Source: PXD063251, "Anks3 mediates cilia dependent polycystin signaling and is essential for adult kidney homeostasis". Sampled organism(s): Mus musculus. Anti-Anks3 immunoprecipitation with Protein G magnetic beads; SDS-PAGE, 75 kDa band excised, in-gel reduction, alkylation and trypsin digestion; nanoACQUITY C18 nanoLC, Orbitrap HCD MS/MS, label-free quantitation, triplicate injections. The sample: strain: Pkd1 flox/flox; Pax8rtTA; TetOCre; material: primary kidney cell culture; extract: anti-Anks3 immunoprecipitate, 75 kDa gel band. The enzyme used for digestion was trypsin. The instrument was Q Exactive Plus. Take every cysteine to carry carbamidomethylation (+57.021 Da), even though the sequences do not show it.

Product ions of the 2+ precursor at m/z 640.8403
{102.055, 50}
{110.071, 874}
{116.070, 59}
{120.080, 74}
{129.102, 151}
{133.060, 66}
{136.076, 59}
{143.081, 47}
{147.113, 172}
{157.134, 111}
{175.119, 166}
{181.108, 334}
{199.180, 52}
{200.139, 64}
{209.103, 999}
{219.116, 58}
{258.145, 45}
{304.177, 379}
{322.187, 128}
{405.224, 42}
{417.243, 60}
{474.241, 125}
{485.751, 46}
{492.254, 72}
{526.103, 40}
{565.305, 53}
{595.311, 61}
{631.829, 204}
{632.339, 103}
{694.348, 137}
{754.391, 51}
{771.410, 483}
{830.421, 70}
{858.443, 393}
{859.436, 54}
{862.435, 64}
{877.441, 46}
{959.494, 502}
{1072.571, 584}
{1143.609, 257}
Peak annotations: 209.10 [b2], 110.07 [H immonium], 1072.57 [y11], 959.49 [y10], 771.41 [y8], 858.44 [y9], 304.18 [b3-H2O], 181.11 [a2], 1143.61 [y12], 631.83 [precursor-H2O++], 175.12 [y1], 694.35 [b7], 322.19 [b3], 474.24 [y5], 492.25 [b5-H2O], 258.15 [internal SLG], 405.22 [b4-H2O]
Assignment: HALTSPSLGGQGR (prob. 99%)
Precursor mass error: +2.1 ppm
Explained intensity: 78%
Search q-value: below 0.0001
Protein match: Protein Smaug homolog 2 (Samd4b, Q80XS6)
Position in protein: 596-608
Protein's organism: Mus musculus
Observed mass: 1279.666 Da
Order not fixed by the main ion series: P6-S7, G9-G12